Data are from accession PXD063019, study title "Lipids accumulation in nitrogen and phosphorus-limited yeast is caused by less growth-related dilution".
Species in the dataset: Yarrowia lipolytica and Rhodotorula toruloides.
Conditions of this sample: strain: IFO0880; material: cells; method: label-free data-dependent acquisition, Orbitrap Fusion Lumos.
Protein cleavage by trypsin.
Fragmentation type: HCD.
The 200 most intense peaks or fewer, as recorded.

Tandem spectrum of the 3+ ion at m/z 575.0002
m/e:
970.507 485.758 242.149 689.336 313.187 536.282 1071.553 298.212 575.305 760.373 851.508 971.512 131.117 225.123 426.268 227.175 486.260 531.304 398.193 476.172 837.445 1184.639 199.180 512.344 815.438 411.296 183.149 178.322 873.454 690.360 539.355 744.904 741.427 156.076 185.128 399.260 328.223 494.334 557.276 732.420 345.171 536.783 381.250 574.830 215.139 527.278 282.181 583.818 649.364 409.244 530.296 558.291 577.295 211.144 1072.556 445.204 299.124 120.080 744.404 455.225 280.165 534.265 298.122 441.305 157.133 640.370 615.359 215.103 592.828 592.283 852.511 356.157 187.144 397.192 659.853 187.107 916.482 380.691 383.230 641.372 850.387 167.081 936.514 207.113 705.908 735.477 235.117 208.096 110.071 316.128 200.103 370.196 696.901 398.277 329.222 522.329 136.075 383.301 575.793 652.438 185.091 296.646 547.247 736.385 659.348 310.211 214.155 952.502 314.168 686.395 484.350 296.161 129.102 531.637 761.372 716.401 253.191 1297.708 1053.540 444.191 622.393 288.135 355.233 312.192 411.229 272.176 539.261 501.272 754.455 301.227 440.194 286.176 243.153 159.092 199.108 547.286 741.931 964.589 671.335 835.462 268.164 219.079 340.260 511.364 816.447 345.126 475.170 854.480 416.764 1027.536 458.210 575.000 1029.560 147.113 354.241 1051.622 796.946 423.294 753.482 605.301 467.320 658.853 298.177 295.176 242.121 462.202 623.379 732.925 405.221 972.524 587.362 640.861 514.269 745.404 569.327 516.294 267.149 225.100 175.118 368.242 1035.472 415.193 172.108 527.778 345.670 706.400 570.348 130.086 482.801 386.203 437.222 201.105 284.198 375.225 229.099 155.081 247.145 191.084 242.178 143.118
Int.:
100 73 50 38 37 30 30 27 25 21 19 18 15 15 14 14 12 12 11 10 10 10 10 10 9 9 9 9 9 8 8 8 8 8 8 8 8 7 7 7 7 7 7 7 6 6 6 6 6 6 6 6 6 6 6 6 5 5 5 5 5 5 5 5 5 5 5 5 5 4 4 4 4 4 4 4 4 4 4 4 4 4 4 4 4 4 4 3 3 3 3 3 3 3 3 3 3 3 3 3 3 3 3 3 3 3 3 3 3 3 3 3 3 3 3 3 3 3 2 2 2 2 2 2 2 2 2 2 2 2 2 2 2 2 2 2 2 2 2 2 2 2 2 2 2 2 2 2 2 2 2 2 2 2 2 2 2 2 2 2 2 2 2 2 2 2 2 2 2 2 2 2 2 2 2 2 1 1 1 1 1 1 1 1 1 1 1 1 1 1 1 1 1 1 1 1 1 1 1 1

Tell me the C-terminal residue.
H, histidine.

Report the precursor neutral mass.
M = (m/z − 1.00728) × 3 = 1721.979 Da.

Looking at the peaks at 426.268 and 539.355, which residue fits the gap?
A difference of 113.087 is observed; it matches leucine or isoleucine (L/I), residue mass 113.084.

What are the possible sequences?
- IQALLLTPIAPHVAEH (confidence 99%)

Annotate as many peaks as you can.
y9 970.507 | y9(2+) 485.758 | b2 242.149 | y6 689.336 | b3 313.187 | y10(2+) 536.282 | y10 1071.553 | int ALL 298.212 | y7 760.373 | y9 iso1 971.512 | b2-NH3 225.123 | b4 426.268 | int LL 227.175 | y9(2+) iso1 486.260 | y11 1184.639 | int LL-CO 199.180 | int ALLL 411.296 | int PI-CO 183.149 | y8 873.454 | b5 539.355 | y14(2+) 741.427 | y1 156.076 | int AL 185.128 | int LLT 328.223 | y14-H2O(2+) 732.420 | y6(2+) 345.171 | y10(2+) iso1 536.783 | int LT 215.139 | y10-H2O(2+) 527.278 | int PIA 282.181 | y11-H2O(2+) 583.818 | y12(2+) 649.364 | b4-NH3 409.244 | int PI 211.144 | y10 iso1 1072.556 | y4 455.225 | int PHVAE 534.265 | int LLLT 441.305 | int AL-CO 157.133 | int PIAPHV 615.359 | y11(2+) 592.828 | y5 592.283 | y3 356.157 | int LT-CO 187.144 | y7(2+) 380.691 | int TPIA 383.230 | y13(2+) 705.908 | b7-H2O 735.477 | int PH 235.117 | Imm-H 110.071 | int QA 200.103 | y13-H2O(2+) 696.901 | a4 398.277 | b5-NH3 522.329 | b6 652.438 | y5(2+) 296.646 | int LLT-H2O 310.211 | a2 214.155 | y9-H2O 952.502 | b3-NH3 296.161 | y7 iso1 761.372 | y10-H2O 1053.540 | int LTP 312.192 | b2 iso1 243.153 | int TP 199.108 | y14(2+) iso1 741.931 | int LLL 340.260 | a5 511.364 | p(3+) 575.000 | y15-NH3(2+) 796.946 | b7 753.482 | b3-H2O 295.176 | y14-H2O(2+) iso1 732.925 | int APHV 405.221 | p-NH3(3+) 569.327 | int PIAPH 516.294 | int QA-CO 172.108 | y10-H2O(2+) iso1 527.778 | y6(2+) iso1 345.670

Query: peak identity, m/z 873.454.
m/z 873.454 is due to y8, that is, the last 8 residues (IAPHVAEH), charge 1+.

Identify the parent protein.
leucine--tRNA ligase (Rt10032_c11g4397, A0A511KJ46, Rhodotorula toruloides), residues 902 to 917 (not unique: other genes encoding it, 2).

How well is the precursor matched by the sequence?
Expected m/z 575.0016; deviation -2.4 ppm.